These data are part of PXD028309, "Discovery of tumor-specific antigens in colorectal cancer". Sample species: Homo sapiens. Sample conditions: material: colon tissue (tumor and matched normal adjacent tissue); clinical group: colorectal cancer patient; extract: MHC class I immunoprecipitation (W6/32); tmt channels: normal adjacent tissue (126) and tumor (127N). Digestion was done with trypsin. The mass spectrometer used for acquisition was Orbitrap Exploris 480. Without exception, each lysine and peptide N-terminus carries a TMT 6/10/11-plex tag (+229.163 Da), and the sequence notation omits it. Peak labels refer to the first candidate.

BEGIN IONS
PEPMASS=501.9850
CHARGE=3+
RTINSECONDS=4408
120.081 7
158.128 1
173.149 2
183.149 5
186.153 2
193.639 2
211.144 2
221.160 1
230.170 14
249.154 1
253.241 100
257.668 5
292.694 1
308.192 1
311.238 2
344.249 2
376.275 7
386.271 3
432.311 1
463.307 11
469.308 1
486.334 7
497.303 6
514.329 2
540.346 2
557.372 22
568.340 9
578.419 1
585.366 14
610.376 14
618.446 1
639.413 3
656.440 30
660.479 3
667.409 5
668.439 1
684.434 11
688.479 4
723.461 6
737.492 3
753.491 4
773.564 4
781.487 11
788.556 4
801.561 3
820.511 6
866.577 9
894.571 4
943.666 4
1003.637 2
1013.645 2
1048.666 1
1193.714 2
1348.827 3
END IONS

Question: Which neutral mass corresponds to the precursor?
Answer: The calculation (m/z − 1.00728) × 3 returns 1502.933 Da.

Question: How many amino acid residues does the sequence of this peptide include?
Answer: Residues: 9.

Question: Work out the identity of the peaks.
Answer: 376.275 [y1] | 463.307 [y2] | 610.376 [y3] | 723.461 [y4] | 820.511 [y5] | 386.271 [b1] | 193.639 [b1(2+)] | 514.329 [b2] | 257.668 [b2(2+)] | 585.366 [b3] | 684.434 [b4] | 781.487 [b5] | 894.571 [b6] | 497.303 [b2-NH3] | 249.154 [b2-NH3(2+)] | 568.340 [b3-NH3] | 667.409 [b4-NH3] | 486.334 [a2] | 557.372 [a3] | 656.440 [a4] | 753.491 [a5] | 866.577 [a6] | 183.149 [int(PL-CO)] | 211.144 [int(PL)] | 120.081 [Imm-F] | 230.170 [whole tag]

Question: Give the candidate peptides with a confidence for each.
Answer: RQAVPLFSK
Confidence: very high

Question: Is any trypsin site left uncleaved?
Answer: 1 skipped, after R1.

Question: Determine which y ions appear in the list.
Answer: y1, y2, y3, y4 and y5.

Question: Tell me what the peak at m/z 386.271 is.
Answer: The annotation at m/z 386.271 is b1, which stands for the first residue (R), charge 1+.